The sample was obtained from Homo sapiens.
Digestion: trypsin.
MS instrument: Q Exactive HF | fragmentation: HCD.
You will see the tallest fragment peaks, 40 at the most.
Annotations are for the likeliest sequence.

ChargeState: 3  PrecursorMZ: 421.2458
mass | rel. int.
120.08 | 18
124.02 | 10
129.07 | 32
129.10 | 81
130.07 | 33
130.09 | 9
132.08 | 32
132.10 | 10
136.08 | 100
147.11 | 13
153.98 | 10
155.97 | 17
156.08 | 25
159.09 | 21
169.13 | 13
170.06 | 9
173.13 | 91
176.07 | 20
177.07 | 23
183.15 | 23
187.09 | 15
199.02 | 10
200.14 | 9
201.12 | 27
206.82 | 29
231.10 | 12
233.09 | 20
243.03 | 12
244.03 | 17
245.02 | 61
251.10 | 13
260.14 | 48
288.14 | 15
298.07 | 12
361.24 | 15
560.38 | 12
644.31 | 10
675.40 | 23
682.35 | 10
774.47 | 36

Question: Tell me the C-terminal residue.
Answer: Lysine, symbol K.

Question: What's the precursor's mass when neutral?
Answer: That works out to 1260.716 Da: (m/z − 1.00728) × 3.

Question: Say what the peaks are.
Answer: 147.11 y1 +K, 361.24 y3 +TL, 560.38 y5 +AK, 675.40 y6 +D, 774.47 y7 +V, 288.14 b2 +TW, 129.10 y1-H2O, 130.09 y1-NH3, 260.14 a2, 159.09 imm W

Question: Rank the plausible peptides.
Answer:
1. TWTVVDAKTLK (confidence 0.99)